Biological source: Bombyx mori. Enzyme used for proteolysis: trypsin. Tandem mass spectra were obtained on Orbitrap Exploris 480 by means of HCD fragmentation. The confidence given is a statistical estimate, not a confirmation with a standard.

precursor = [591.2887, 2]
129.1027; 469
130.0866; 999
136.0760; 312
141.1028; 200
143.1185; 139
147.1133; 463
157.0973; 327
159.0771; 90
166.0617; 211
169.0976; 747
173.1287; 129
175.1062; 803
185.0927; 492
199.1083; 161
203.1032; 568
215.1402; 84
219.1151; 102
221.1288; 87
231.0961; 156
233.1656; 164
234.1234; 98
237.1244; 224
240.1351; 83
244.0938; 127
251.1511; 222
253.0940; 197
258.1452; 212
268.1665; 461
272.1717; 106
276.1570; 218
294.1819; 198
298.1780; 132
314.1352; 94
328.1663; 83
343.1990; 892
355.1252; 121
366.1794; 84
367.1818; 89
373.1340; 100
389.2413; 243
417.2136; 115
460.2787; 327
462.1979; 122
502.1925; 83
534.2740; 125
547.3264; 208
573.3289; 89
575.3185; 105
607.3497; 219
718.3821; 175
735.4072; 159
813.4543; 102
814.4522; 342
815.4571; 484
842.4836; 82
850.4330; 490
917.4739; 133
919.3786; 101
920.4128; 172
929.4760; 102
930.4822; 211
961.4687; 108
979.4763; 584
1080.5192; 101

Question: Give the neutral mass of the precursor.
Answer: It comes to 1180.563 Da, via (m/z − 1.00728) × 2.

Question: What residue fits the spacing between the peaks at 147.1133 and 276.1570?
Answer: Gap of 129.0437 observed, consistent with residue mass 129.0426 for glutamate (E).

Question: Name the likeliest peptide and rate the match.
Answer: TTEDQFALEK, probability 0.99

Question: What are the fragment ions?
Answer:
- y1-H2O, 129.1027
- y1-NH3, 130.0866
- y1, 147.1133
- a2, 175.1062
- b2-H2O, 185.0927
- b2, 203.1032
- internal FA, 219.1151
- internal TE, 231.0961
- internal DQ, 244.0938
- y2-H2O, 258.1452
- y2, 276.1570
- b3-H2O, 314.1352
- internal EDQ-H2O, 355.1252
- internal EDQ, 373.1340
- y3, 389.2413
- y4, 460.2787
- internal DQFA, 462.1979
- y5, 607.3497
- y6-NH3, 718.3821
- y6, 735.4072
- y7, 850.4330
- y8-H2O, 961.4687
- y8, 979.4763
- y9, 1080.5192

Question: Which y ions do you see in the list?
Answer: y1, y2, y3, y4, y5, y6, y7, y8 and y9.

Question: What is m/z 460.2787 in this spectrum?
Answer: You are looking at y4 at m/z 460.2787, which corresponds to the last 4 residues (ALEK), charge 1+.

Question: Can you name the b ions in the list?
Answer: b2.

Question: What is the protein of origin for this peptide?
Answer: EGF-like domain-containing protein (692500, A0A8R2GBP3), residues 911 to 920 (not unique: other genes encoding it, 5).